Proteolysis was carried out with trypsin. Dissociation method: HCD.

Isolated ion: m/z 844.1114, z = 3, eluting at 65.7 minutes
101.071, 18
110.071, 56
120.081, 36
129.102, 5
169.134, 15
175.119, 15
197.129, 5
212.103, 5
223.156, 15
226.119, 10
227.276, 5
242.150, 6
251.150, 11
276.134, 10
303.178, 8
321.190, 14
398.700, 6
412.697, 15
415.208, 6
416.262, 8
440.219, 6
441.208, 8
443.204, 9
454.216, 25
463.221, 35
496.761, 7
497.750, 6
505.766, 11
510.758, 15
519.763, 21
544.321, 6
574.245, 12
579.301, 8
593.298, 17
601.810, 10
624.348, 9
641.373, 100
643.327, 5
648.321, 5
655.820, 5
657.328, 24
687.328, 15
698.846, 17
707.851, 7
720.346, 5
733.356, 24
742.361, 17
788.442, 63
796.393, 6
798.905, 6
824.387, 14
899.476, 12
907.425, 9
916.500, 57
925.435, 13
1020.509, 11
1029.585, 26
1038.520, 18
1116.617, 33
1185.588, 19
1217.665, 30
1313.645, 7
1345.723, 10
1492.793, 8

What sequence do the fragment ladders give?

The neutral mass is 2529.312 Da for the 3+ precursor at m/z 844.1114.

y series, C-terminal residue first, counted from water plus a proton (19.018):
y1 175.119: +156.101 = R
y2 303.178: +128.059 = Q
y3 416.262: +113.084 = L/I
y4 544.321: +128.059 = Q
y5 641.373: +97.052 = P
y6 788.442: +147.069 = F
y7 916.500: +128.058 = Q
y8 1029.585: +113.085 = L/I
y9 1116.617: +87.032 = S
y10 1217.665: +101.048 = T
y11 1345.723: +128.058 = Q
y12 1492.793: +147.070 = F
Last y ion to whole peptide (MH+): 1037.53 = unidentified residues

b ladder from the N-terminus, baseline proton = 1.007:
b? 443.204: +442.197 = unidentified residues
b? 574.245: +131.041 = M
b? 687.328: +113.083 = L/I
b? 824.387: +137.059 = H
b? 925.435: +101.048 = T
b? 1038.520: +113.085 = L/I
b? 1185.588: +147.068 = F
b? 1313.645: +128.057 = Q

Result: <442.197>MLHTLFQTSLQFPQLQR, incomplete where a mass is shown. Each L may be isoleucine.

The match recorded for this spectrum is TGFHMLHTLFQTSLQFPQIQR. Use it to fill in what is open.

442.197: TGFH, 442.196 by calculation
Whole peptide: calculated 2529.295 Da, measured 2529.312.

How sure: 99%
Peak labels: 175.12 -> y1; 303.18 -> y2; 416.26 -> y3; 544.32 -> y4; 641.37 -> y5; 321.19 -> y5++; 788.44 -> y6; 916.50 -> y7; 1029.59 -> y8; 1116.62 -> y9; 1217.67 -> y10; 1345.72 -> y11; 1492.79 -> y12; 443.20 -> b4; 574.25 -> b5; 687.33 -> b6; 824.39 -> b7; 412.70 -> b7++; 925.44 -> b8; 463.22 -> b8++; 1038.52 -> b9; 519.76 -> b9++; 1185.59 -> b10; 593.30 -> b10++; 1313.65 -> b11; 657.33 -> b11++; 707.85 -> b12++; 624.35 -> y5-NH3; 899.48 -> y7-NH3; 907.43 -> b8-H2O; 454.22 -> b8-H2O++; 1020.51 -> b9-H2O; 510.76 -> b9-H2O++; 648.32 -> b11-H2O++; 698.85 -> b12-H2O++; 742.36 -> b13-H2O++; 798.91 -> b14-H2O++; 415.21 -> a4; 796.39 -> a7; 223.16 -> internal LH-CO; 226.12 -> internal PQ; 242.15 -> internal LQ; 251.15 -> internal LH; 276.13 -> internal FQ; 101.07 -> imm Q; 110.07 -> imm H; 120.08 -> imm F